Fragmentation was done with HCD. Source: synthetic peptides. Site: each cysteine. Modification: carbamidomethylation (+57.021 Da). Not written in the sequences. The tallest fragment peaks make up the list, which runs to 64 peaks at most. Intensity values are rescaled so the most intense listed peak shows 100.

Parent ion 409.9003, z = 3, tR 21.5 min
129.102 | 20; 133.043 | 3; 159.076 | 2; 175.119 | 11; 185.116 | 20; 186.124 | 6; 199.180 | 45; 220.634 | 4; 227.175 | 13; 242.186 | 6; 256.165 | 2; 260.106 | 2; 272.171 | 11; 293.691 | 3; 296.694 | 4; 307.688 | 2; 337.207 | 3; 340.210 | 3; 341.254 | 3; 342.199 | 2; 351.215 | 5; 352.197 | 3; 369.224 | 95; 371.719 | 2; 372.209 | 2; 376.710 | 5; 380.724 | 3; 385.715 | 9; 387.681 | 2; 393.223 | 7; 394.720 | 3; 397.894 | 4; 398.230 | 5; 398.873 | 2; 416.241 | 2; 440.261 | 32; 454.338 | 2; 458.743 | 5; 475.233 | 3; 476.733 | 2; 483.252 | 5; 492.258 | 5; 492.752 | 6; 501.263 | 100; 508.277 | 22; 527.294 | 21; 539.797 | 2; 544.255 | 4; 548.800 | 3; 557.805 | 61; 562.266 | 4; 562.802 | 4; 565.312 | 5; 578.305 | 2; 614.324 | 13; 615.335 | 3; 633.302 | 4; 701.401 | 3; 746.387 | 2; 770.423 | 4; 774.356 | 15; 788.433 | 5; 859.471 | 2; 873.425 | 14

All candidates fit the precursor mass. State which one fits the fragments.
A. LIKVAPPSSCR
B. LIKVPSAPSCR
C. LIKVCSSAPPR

LIKVCSSAPPR, option C. Matching the b and y ions to the spectrum gives 9 for A, 9 for B and 20 for C.

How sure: 99%
Interpreted peaks: 501.263 (y9++) | 369.224 (y3) | 557.805 (y10++) | 199.180 (a2) | 440.261 (y4) | 527.294 (y5) | 185.116 (y3++) | 774.356 (y7) | 873.425 (y8) | 614.324 (y6) | 227.175 (b2) | 272.171 (y2) | 175.119 (y1) | 385.715 (b7-H2O++) | 242.186 (int IK) | 492.752 (y9-NH3++) | 788.433 (b7) | 351.215 (y3-H2O) | 492.258 (y9-H2O++) | 770.423 (b7-H2O) | 220.634 (y4++) | 394.720 (b7++) | 352.197 (y3-NH3) | 701.401 (b6) | 341.254 (int IKV) | 548.800 (y10-H2O++) | 475.233 (int KVCS) | 133.043 (Imm-C(cam)) | 307.688 (b5++) | 387.681 (y7++) | 454.338 (b4) | 859.471 (b8) | 342.199 (b6-H2O++) | 159.076 (int SA) | 260.106 (int VC)